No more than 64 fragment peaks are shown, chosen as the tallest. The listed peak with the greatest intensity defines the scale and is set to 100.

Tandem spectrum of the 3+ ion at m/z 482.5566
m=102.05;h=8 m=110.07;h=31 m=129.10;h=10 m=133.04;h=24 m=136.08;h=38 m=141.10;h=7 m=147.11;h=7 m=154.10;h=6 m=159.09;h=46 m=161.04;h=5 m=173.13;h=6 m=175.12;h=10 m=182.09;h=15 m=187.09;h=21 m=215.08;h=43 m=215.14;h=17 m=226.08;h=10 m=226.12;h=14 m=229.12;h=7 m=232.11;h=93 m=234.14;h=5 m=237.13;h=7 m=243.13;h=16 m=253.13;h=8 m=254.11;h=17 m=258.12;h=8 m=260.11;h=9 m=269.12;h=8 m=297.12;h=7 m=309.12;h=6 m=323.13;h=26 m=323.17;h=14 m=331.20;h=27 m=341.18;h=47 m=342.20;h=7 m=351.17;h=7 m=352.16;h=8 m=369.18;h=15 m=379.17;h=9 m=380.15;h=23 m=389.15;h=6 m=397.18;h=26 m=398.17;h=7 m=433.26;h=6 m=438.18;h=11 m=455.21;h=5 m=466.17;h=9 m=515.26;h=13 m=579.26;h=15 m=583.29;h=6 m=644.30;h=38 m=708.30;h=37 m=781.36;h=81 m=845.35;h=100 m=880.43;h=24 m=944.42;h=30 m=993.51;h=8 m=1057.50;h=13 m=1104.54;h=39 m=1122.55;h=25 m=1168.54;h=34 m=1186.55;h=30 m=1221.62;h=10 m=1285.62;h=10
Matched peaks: 175.12 y1 +R; 579.26 y4 +EM[Oxidation]Q; 708.30 y5 +E; 845.35 y6 +H; 944.42 y7 +V; 1057.50 y8 +L; 1186.55 y9 +E; 1285.62 y10 +V; 260.11 b2 +C[Carbamidomethyl]V; 389.15 b3 +E; 515.26 y4-CH4SO; 644.30 y5-CH4SO; 781.36 y6-CH4SO; 880.43 y7-CH4SO; 993.51 y8-CH4SO; 1122.55 y9-CH4SO; 1168.54 y9-H2O; 1221.62 y10-CH4SO; 583.29 b5-H2O; 133.04 a1; 232.11 a2; 102.05 Imm-E; 110.07 Imm-H
Rank 1: C[Carbamidomethyl]VELVHEEM[Oxidation]QR (99%)
Elemental formula: C58H96N18O21S2
Precursor error: +2.8 ppm
Share of listed intensity explained: 51%
Neutral mass: 1444.648 Da
Residues whose order the peaks leave open: E8-Q10

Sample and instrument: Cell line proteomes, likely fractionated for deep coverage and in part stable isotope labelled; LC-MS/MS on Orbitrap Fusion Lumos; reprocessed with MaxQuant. Digestion was done with trypsin. Acquisition instrument: Orbitrap Fusion Lumos.